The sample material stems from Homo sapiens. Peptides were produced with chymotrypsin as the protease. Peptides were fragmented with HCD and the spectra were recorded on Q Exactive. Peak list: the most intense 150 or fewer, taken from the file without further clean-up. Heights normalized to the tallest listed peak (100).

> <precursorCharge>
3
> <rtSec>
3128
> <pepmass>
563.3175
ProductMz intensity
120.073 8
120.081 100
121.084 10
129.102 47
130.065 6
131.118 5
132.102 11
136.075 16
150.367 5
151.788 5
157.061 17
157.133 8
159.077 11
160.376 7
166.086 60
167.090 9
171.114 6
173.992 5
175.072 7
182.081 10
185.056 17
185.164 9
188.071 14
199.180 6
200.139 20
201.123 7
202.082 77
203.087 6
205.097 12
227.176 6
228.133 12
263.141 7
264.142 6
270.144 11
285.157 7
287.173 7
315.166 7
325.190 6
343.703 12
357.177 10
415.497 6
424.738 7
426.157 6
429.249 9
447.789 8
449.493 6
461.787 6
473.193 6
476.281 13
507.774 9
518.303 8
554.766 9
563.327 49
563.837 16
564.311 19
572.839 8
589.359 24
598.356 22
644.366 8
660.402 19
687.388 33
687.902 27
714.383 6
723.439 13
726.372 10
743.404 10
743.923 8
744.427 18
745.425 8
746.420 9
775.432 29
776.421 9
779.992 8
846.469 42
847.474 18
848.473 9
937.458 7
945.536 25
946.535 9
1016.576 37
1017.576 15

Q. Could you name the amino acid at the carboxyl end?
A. Residue: leucine or isoleucine (L/I).

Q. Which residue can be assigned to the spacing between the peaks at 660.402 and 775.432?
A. The gap equals 115.030 and corresponds to aspartate (D), which has a residue mass of 115.027.

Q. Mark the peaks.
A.
* 132.102 = y1 +L
* 476.281 = y4 +RTS
* 589.359 = y5 +I
* 660.402 = y6 +A
* 775.432 = y7 +D
* 846.469 = y8 +A
* 945.536 = y9 +V
* 1016.576 = y10 +A
* 572.839 = y11^2 +K
* 687.388 = y14^2 +SAA
* 743.923 = y15^2 +I
* 202.082 = b2 +SN
* 315.166 = b3 +I
* 743.404 = b8
* 201.123 = y2-H2O
* 185.056 = b2-NH3
* 726.372 = b8-NH3
* 287.173 = a3
* 357.177 = internal-AVAD
* 203.087 = b2 iso1
* 847.474 = y8 iso1
* 848.473 = y8 iso2
* 946.535 = y9 iso1
* 1017.576 = y10 iso1

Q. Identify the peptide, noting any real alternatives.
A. SNISAAKAVADAIRTSL [0.99]

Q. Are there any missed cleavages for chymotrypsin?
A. None present.

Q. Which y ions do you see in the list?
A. y1, y4, y5, y6, y7, y8, y9, y10, y11, y14 and y15.

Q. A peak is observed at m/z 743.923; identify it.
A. The peak at m/z 743.923 is assigned to y15^2, which represents the last 15 residues (ISAAKAVADAIRTSL), charge 2+.

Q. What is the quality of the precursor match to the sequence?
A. The computed m/z is 563.3161; the error is therefore +2.5 ppm.